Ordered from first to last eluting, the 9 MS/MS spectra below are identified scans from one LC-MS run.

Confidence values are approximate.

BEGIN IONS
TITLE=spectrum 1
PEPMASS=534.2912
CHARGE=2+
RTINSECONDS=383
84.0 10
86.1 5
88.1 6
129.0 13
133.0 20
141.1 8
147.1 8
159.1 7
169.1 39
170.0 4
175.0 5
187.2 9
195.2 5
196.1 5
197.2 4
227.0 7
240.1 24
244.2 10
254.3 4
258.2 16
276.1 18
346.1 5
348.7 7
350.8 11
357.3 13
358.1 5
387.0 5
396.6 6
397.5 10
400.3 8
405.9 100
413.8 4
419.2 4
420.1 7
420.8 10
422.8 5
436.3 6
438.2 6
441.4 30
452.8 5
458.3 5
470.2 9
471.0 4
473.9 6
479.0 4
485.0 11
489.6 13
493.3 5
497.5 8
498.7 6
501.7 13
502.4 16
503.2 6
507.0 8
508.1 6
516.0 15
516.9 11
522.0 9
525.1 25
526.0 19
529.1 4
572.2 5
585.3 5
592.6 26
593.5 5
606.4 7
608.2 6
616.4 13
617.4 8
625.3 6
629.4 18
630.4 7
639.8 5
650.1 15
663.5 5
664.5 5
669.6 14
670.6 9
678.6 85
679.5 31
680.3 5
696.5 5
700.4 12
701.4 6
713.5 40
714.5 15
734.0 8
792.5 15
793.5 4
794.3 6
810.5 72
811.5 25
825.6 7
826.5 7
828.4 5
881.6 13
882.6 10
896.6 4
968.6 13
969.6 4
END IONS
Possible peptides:
* VSAPPPKDEK (confidence 99%)
Monoisotopic mass: 1066.5659 Da; Explained intensity: 42%; Protein: Uncharacterized protein (TGME49_234270, S8GEH3); Order not shown by the fragments: P6-D8
Annotation: 147.1 is y1, 159.1 is a2, 169.1 is b2-18, 187.2 is b2, 240.1 is b3-18, 258.2 is b3, 276.1 is y2, 357.3 is y6^2, 405.9 is y7^2, 441.4 is y8^2, 485.0 is y9^2, 502.4 is y4-17, 503.2 is y4-17 M+1, 616.4 is y5, 696.5 is y6-17, 713.5 is y6, 714.5 is y6 M+1, 792.5 is b8, 810.5 is y7, 811.5 is y7 M+1, 881.6 is y8, 968.6 is y9, 969.6 is y9 M+1

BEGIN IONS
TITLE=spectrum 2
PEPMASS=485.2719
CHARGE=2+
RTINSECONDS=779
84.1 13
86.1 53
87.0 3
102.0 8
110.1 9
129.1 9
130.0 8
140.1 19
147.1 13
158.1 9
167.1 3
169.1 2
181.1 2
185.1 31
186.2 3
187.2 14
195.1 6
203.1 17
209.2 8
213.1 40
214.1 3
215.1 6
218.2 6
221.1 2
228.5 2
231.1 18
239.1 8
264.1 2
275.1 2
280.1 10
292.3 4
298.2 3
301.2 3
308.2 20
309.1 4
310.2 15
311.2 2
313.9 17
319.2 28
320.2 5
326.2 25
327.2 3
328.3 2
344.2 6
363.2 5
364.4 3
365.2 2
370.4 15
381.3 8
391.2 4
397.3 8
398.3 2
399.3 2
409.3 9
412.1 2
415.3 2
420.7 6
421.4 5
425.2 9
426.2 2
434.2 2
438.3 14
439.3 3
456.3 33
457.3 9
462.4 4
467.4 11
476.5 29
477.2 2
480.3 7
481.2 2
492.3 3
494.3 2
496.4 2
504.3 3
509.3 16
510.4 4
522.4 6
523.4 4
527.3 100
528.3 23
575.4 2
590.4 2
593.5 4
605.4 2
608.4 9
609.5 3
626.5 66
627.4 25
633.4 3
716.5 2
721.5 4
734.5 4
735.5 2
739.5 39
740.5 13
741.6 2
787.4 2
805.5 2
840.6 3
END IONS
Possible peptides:
* ETLVAHTAK (confidence 99%)
Monoisotopic mass: 968.5291 Da; Explained intensity: 66%; Protein: Dihydrolipoamide acetyltransferase component of pyruvate dehydrogenase complex (TGME49_319920, A0A125YJJ9); Order not shown by the fragments: none
Annotation: 86.1 is immonium L/I, 102.0 is a1, 110.1 is immonium H, 129.1 is y1-18, 147.1 is y1, 203.1 is a2, 213.1 is b2-18, 218.2 is y2, 231.1 is b2, 301.2 is y3-18, 313.9 is y6^2, 319.2 is y3, 326.2 is b3-18, 344.2 is b3, 370.4 is y7^2, 425.2 is b4-18, 438.3 is y4-18, 456.3 is y4, 457.3 is y4 M+1, 476.5 is parent-18^2, 496.4 is b5-18, 509.3 is y5-18, 527.3 is y5, 528.3 is y5 M+1, 608.4 is y6-18, 626.5 is y6, 627.4 is y6 M+1, 633.4 is b6-18, 721.5 is y7-18, 734.5 is b7-18, 735.5 is b7-18 M+1, 739.5 is y7, 740.5 is y7 M+1, 805.5 is b8-18, 840.6 is y8

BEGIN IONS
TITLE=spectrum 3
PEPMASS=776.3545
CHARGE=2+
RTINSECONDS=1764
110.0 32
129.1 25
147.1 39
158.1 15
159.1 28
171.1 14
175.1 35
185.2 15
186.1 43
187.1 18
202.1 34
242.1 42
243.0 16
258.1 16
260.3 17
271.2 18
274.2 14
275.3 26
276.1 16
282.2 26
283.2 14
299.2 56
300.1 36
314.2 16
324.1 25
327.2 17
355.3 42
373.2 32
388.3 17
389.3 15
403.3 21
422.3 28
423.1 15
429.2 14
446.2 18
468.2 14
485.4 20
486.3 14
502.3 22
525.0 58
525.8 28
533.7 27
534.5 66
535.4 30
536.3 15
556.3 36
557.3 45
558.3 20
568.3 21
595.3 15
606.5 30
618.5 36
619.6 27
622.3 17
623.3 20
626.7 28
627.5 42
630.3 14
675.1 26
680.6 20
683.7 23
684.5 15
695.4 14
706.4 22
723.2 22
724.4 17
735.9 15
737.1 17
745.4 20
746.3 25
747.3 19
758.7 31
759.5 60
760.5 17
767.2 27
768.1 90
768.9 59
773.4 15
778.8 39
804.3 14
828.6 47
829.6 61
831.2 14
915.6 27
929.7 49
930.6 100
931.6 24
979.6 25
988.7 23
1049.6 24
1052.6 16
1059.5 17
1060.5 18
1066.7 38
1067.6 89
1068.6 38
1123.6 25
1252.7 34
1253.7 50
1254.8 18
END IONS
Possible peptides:
* VSLEATM(+15.99)C(+57.02)SPSPEK (confidence 99%)
Monoisotopic mass: 1550.6956 Da; Explained intensity: 12%; Protein: Acyl-CoA:cholesterol acyltransferase alpha ACAT1-alpha (ACAT1A, S8F524); Order not shown by the fragments: V1-L3, T6-M7, C8-S9, P10-S11, P12-E13
Annotation: 129.1 is y1-18, 147.1 is y1, 159.1 is a2, 258.1 is y2-18, 282.2 is b3-18, 373.2 is y3, 429.2 is b4, 557.3 is y5, 558.3 is y5 M+1, 804.3 is y7, 1052.6 is y9, 1123.6 is y10, 1252.7 is y11

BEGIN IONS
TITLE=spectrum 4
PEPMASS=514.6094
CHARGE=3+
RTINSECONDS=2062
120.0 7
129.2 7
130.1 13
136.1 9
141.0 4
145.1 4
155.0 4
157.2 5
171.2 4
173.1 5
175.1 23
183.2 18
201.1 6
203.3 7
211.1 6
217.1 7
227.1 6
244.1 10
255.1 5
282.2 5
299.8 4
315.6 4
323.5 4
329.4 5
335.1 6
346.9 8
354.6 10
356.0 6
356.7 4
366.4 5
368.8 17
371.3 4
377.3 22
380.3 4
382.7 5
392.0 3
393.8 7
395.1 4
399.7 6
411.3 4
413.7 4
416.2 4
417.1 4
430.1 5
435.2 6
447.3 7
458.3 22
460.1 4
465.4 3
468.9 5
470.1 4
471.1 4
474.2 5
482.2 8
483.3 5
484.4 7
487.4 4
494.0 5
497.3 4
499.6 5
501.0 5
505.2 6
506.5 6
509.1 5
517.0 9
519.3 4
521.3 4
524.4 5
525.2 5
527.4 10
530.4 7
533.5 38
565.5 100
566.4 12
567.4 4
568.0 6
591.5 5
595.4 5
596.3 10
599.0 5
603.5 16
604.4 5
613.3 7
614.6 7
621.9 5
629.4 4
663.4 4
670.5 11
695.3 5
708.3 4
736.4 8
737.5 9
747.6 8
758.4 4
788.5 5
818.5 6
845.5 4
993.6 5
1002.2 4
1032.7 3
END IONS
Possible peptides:
* TTPLPPM(+15.99)GKPFPSR (confidence 95%)
Monoisotopic mass: 1540.8072 Da; Explained intensity: 27%; Protein: Uncharacterized protein (TGME49_293540, A0A125YQW3); Order not shown by the fragments: P3-L4, P6-M7, G8-K9, F11-S13
Annotation: 175.1 is y1, 203.3 is b2, 368.8 is b7-18^2, 506.5 is y4, 517.0 is y9^2, 565.5 is y10^2, 603.5 is y5, 604.4 is y5 M+1, 670.5 is y12^2, 736.4 is b7-18, 788.5 is y7, 1032.7 is y9

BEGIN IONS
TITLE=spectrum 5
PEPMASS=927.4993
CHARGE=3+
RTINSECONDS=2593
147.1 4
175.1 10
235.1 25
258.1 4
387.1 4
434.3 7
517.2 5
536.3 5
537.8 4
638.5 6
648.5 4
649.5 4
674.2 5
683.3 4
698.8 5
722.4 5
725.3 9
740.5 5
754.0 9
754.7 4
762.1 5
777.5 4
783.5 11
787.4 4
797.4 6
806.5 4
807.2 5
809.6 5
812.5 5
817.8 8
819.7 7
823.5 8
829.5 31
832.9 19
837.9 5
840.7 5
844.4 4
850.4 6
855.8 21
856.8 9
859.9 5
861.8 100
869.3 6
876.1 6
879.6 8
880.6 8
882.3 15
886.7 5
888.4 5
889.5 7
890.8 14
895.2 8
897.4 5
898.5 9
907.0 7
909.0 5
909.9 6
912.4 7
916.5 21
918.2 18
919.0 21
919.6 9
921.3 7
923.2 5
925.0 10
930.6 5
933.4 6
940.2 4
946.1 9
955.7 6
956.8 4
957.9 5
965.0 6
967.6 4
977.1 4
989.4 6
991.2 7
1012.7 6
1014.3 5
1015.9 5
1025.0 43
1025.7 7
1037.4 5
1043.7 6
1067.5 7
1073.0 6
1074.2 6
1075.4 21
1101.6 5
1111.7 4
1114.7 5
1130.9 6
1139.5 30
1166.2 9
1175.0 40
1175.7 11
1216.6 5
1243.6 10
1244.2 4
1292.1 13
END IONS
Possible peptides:
* VVPHAQTPTQEASHSTGAEVLRPLVR (confidence 99%)
Monoisotopic mass: 2779.4729 Da; Explained intensity: 37%; Protein: Uncharacterized protein (TGME49_244600, S8GPT0); Order not shown by the fragments: P8-E19, V20-P23, L24-V25
Annotation: 175.1 is y1, 387.1 is y3, 783.5 is y22^3, 812.5 is b8-18, 829.5 is y23^3, 861.8 is y16^2 or y24^3, 916.5 is y17-18^2, 965.0 is b19^2, 1025.0 is y19^2, 1075.4 is y20^2, 1139.5 is y21^2, 1175.0 is y22^2, 1243.6 is y23^2, 1292.1 is y24^2

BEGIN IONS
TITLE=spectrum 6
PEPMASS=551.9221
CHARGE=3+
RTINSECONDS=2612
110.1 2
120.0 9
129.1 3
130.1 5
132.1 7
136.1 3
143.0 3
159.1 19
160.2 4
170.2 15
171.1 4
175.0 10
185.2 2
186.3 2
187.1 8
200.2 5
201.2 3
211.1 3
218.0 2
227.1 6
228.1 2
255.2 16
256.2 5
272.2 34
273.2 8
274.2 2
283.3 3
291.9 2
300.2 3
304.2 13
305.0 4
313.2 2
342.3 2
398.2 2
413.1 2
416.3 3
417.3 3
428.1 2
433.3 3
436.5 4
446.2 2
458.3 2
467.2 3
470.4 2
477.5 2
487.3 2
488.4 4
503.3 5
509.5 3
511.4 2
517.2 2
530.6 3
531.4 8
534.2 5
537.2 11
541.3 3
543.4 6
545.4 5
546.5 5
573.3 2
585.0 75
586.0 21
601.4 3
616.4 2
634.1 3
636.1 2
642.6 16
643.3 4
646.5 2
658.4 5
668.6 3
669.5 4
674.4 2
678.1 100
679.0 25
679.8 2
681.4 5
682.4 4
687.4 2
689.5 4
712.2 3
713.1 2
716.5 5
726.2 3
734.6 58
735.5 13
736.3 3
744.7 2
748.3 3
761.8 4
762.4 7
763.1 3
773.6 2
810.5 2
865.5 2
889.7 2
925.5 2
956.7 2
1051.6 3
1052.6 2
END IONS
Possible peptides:
* WIADSRDEFTEER (confidence 99%)
Monoisotopic mass: 1652.7431 Da; Explained intensity: 50%; Protein: Succinate dehydrogenase [ubiquinone] iron-sulfur subunit, mitochondrial (TGME49_215280, A0A125YH79); Order not shown by the fragments: none
Annotation: 120.0 is immonium F, 159.1 is immonium W, 175.0 is y1, 272.2 is a2, 300.2 is b2, 304.2 is y2, 433.3 is y3, 534.2 is y4, 573.3 is b5, 585.0 is y9^2, 642.6 is y10^2, 678.1 is y11^2, 681.4 is y5, 734.6 is y12^2, 810.5 is y6, 925.5 is y7

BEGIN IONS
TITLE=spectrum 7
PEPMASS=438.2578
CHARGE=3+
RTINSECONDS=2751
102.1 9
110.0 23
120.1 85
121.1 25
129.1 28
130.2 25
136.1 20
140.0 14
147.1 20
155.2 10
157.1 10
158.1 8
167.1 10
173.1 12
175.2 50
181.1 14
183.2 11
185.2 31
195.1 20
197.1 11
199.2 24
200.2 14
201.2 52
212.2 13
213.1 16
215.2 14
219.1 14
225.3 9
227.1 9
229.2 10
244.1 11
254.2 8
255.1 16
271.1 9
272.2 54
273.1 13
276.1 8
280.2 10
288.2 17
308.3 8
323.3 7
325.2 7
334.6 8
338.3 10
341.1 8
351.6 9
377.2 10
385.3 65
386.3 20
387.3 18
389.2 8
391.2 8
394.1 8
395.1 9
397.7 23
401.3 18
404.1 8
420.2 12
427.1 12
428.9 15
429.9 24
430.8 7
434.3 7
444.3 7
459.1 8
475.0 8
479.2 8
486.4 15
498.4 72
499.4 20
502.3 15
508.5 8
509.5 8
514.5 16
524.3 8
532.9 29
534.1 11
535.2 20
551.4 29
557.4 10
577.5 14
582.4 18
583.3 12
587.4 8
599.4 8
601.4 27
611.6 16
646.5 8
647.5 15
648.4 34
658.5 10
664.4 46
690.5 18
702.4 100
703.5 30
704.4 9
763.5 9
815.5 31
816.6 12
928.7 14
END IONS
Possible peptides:
* LRESTDLLIPR (confidence 99%)
Monoisotopic mass: 1311.7510 Da; Explained intensity: 28%; Order not shown by the fragments: L1-S4
Annotation: 175.2 is y1, 254.2 is y2-18, 272.2 is y2, 385.3 is y3, 386.3 is y3 M+1, 486.4 is b4, 498.4 is y4, 499.4 is y4 M+1, 587.4 is b5, 611.6 is y5, 702.4 is b6, 703.5 is b6 M+1, 815.5 is b7, 816.6 is b7 M+1

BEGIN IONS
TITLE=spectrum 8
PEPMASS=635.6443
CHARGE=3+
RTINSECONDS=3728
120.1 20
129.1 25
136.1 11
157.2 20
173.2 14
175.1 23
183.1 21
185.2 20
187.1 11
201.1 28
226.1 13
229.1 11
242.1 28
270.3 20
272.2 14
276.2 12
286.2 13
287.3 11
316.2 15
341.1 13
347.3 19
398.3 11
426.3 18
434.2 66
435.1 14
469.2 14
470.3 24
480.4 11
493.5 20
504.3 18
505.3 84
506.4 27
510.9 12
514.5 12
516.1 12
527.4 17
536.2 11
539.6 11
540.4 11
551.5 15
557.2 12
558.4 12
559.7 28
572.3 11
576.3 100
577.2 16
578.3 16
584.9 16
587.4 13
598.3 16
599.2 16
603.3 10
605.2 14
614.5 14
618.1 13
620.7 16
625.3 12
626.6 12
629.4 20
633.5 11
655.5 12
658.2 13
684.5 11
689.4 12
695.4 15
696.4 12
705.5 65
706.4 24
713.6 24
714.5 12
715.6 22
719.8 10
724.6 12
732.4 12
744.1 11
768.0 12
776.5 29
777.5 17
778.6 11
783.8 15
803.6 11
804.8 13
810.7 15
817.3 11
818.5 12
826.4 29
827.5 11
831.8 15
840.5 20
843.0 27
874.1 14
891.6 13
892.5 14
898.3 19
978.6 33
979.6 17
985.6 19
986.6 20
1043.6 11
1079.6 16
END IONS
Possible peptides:
* GVLQAEDITSDAEAASATR (confidence 99%)
Monoisotopic mass: 1903.9123 Da; Explained intensity: 39%; Protein: NUP210 Ig-like domain-containing protein (TGME49_297745, S8GJZ6); Order not shown by the fragments: G1-V2, A5-E6, D7-I8
Annotation: 157.2 is b2, 175.1 is y1, 270.3 is b3, 276.2 is y2, 347.3 is y3, 398.3 is b4, 434.2 is y4, 435.1 is y4 M+1, 505.3 is y5, 506.4 is y5 M+1, 540.4 is y11^2, 576.3 is y6, 577.2 is y6 M+1, 598.3 is b6, 695.4 is b7-18, 705.5 is y7, 706.4 is y7 M+1, 776.5 is y8, 777.5 is y8 M+1, 818.5 is y16^2, 826.4 is b8, 827.5 is b8 M+1, 891.6 is y9, 978.6 is y10, 979.6 is y10 M+1, 1079.6 is y11

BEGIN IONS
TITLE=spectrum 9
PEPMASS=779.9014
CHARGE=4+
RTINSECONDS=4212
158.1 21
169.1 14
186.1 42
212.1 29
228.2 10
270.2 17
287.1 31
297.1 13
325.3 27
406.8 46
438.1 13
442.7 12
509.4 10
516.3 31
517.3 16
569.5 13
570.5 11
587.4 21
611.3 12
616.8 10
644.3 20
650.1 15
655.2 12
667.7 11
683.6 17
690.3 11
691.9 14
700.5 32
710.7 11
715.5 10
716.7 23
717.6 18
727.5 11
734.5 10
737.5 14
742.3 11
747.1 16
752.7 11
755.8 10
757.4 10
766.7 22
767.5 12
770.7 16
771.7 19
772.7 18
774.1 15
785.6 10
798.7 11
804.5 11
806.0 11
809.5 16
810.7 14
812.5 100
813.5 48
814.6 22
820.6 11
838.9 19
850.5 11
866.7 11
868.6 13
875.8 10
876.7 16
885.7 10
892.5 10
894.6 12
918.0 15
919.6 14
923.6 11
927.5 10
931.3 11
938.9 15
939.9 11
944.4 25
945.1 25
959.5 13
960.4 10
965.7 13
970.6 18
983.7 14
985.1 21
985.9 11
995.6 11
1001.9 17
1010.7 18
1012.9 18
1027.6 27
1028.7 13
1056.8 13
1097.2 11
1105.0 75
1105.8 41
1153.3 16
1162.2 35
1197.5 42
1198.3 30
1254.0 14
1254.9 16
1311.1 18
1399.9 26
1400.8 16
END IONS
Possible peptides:
* NATPNLLANPSGPHPHVPFQGSAPQAPFPR (confidence 99%)
Monoisotopic mass: 3115.5740 Da; Explained intensity: 35%; Protein: MIF4G domain-containing protein (TGME49_254940, S8GIF7); Order not shown by the fragments: N1-A2, P4-L6, A8-N9, P10-V17, P18-Q20, S22-A23, P27-R30
Annotation: 158.1 is a2 or y1-17, 169.1 is b2-17, 186.1 is b2, 270.2 is b3-17, 287.1 is b3, 406.8 is y7^2, 516.3 is y4, 587.4 is y5, 611.3 is b6, 700.5 is y13^2, 715.5 is y6, 812.5 is y7, 813.5 is y7 M+1, 892.5 is b9-17, 970.6 is y9, 1027.6 is y10, 1028.7 is y10 M+1, 1105.0 is y21^2, 1197.5 is y23^2, 1399.9 is y13, 1400.8 is y13 M+1

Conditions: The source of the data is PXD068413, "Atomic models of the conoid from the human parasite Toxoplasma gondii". Sample: Toxoplasma gondii. Digestion enzyme: trypsin. Source instrument: Orbitrap Eclipse. Fragment tolerance: 0.5 m/z.